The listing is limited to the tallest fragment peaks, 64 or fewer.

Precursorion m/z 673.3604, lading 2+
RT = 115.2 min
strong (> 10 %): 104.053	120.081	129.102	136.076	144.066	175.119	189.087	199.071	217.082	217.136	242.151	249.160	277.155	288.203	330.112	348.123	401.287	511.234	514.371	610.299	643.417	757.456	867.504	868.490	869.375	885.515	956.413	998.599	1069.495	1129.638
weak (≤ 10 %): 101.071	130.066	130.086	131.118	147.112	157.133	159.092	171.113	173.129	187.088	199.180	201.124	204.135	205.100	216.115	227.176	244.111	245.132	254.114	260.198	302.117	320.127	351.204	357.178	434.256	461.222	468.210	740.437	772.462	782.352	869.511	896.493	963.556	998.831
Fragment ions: 885.52 y7, 757.46 y6, 330.11 b3-18, 998.60 y8, 104.05 M immonium, 217.08 b2, 868.49 y7-17, 175.12 y1, 348.12 b3, 401.29 y3, 514.37 y4, 189.09 a2, 288.20 y2, 217.14 int ML-28, 199.07 b2-18, 867.50 y7-18, 1129.64 y9, 242.15 int LQ, 643.42 y5, 320.13 a3, 245.13 int ML, 357.18 int NEL, 434.26 y7-18^2+, 101.07 Q immonium, 199.18 int LL-28, 740.44 y6-17, 227.18 int LL
Leading candidate: DTMLQNELLLR (confidence 0.99)
Mods: none
Molecular formula: C57H100N16O19S
Explained intensity: 63%
Bond coverage: 9 of 10
Source protein: Cilia- and flagella-associated protein 77 (DPMN_148602, A0A9D4FB65)
Residues: 25-35
Observed mass: 1344.706 Da

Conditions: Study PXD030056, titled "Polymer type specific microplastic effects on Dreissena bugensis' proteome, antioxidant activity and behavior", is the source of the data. Sample: Dreissena rostriformis bugensis. Experimental condition: material: digestive gland. Digestion: trypsin. These spectra were measured on Q Exactive HF-X.